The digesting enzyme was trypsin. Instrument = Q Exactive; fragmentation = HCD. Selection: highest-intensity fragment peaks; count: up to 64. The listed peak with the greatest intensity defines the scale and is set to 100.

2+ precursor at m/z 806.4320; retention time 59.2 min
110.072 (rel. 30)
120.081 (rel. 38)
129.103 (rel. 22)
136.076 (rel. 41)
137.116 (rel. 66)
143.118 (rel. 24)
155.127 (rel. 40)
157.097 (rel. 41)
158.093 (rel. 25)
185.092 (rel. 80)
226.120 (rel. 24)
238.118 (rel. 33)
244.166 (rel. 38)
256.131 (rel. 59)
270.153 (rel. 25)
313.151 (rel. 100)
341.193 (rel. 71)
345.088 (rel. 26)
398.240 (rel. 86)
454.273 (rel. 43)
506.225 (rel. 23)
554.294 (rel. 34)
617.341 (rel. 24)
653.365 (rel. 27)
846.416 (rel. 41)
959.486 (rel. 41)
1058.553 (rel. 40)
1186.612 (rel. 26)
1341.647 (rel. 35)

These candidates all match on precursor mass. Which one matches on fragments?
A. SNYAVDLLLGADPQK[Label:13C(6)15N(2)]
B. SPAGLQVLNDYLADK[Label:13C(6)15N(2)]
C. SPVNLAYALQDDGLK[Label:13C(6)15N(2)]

B, i.e. SPAGLQVLNDYLADK[Label:13C(6)15N(2)]. Matched b and y ions by option: 1 for A, 14 for B and 2 for C.

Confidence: 99%
Explained peaks:
155.127 → y1
270.153 → y2
341.193 → y3
454.273 → y4
617.341 → y5
846.416 → y7
959.486 → y8
1058.553 → y9
1186.612 → y10
185.092 → b2
256.131 → b3
313.151 → b4
554.294 → b6
653.365 → b7
137.116 → y1-H2O
238.118 → b3-H2O
157.097 → a2
226.120 → internal-PAG
398.240 → internal-GLQV
506.225 → internal-LNDY
136.076 → imm. Y